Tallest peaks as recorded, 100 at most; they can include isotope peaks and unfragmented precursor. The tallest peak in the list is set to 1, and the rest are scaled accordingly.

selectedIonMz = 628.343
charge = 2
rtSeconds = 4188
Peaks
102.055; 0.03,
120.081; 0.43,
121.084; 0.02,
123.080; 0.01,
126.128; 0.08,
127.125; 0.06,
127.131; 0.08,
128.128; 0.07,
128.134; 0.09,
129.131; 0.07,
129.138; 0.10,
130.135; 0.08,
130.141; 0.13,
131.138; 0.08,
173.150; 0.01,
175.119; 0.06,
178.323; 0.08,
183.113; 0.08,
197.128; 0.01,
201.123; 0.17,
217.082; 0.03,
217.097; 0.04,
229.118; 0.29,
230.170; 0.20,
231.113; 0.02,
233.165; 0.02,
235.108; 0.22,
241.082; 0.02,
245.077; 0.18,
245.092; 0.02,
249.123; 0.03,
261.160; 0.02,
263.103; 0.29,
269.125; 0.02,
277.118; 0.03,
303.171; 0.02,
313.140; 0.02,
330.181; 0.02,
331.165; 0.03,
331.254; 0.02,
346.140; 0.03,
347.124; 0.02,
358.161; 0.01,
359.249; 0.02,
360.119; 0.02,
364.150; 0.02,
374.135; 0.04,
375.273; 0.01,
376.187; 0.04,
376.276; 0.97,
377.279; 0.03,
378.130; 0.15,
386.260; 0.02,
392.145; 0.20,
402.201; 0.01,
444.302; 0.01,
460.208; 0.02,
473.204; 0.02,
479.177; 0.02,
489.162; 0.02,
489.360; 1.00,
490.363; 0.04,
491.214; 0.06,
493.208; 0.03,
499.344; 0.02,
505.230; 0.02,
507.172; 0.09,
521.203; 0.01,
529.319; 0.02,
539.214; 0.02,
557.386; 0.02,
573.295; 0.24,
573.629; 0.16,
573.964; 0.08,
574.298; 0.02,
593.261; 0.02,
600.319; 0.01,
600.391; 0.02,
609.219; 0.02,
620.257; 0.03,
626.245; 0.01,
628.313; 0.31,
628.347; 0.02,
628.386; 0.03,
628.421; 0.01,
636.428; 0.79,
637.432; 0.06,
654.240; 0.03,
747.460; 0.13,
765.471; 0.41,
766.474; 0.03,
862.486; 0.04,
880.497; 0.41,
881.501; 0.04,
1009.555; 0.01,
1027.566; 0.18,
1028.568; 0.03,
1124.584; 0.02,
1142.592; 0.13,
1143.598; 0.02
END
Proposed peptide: IDFDEFLK[TMT6plex] (high, 99%)
Modified residues: a TMT 6/10/11-plex tag on K8
Elemental formula: C57[13C]4H91N10[15N]O17
Calculated mass: 1254.6699 Da
Backbone bonds with an ion: 7 of 7
Protein: Troponin C, skeletal muscle (Tnnc2, P20801)
Residues: 147-154
Protein's organism: Mus musculus
Residues the ladder does not order: none
Peak assignments: 102.055 imm(E), 120.081 imm(F), 121.084 imm(F) 13C, 126.128 reporter, 127.125 reporter, 127.131 reporter, 128.128 reporter, 128.134 reporter, 129.131 reporter, 129.138 reporter, 130.135 reporter, 130.141 reporter, 131.138 reporter, 201.123 a2, 217.082 internal DE-CO, 229.118 b2, 230.170 intact tag, 233.165 internal FL-CO, 235.108 internal DF-CO, 245.077 internal DE, 249.123 internal EF-CO, 261.160 internal FL, 263.103 internal DF, 277.118 internal EF, 359.249 y1-NH3, 374.135 internal FDE-H2O, 376.187 b3, 376.276 y1, 377.279 y1 13C, 378.130 internal DFD, 392.145 internal FDE, 473.204 b4-H2O, 489.360 y2, 490.363 y2 13C, 491.214 b4, 505.230 internal DEFL, 507.172 internal DFDE, 539.214 internal FDEF, 620.257 b5, 636.428 y3, 637.432 y3 13C, 747.460 y4-H2O, 765.471 y4, 766.474 y4 13C, 862.486 y5-H2O, 880.497 y5, 881.501 y5 13C, 1009.555 y6-H2O, 1027.566 y6, 1028.568 y6 13C, 1124.584 y7-H2O, 1142.592 y7, 1143.598 y7 13C

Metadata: Organism: Mus musculus. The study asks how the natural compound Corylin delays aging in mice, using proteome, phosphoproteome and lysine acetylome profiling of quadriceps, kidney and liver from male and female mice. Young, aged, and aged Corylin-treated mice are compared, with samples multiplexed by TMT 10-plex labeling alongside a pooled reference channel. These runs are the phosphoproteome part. Experimental condition: strain: C57BL/6J; material: quadriceps muscle; extract: TiO2 phosphopeptide enrichment (acetyl-lysine flow-through); sex: male; mixed groups: young, aged, aged + Corylin, pooled reference. enzyme=trypsin. The instrument used was Orbitrap Fusion Lumos.